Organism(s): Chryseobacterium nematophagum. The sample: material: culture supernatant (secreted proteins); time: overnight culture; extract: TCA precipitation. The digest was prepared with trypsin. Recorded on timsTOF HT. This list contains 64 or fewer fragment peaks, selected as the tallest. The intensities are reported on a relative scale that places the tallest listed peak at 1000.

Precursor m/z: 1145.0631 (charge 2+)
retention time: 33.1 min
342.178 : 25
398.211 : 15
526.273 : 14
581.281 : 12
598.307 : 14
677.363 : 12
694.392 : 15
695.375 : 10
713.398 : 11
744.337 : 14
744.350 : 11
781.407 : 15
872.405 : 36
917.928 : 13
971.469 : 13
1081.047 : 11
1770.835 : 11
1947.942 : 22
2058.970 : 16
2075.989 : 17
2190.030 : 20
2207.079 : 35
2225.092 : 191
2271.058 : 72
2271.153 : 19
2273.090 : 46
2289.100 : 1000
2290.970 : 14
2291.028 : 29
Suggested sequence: VNQIGSLSETM[Oxidation]AAVQM[Oxidation]AQHNK
Confidence: very likely
Elemental formula: C93H157N29O34S2 | Calculated mass: 2288.0889 Da | Share of listed intensity explained: 71% | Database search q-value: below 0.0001 | Protein match: Enolase (eno, A0A3M7TCH9) | Taxon: Chryseobacterium nematophagum | Observed mass: 2288.112 Da
Annotation:
mz,ion
342.18,b3
398.21,y3
526.27,y4
694.39,b7-H2O
695.38,b7-NH3
744.35,y6
872.41,y7
917.93,y17++
971.47,y8
1947.94,y18
2058.97,y19-NH3
2075.99,y19
2190.03,y20
2289.10,prec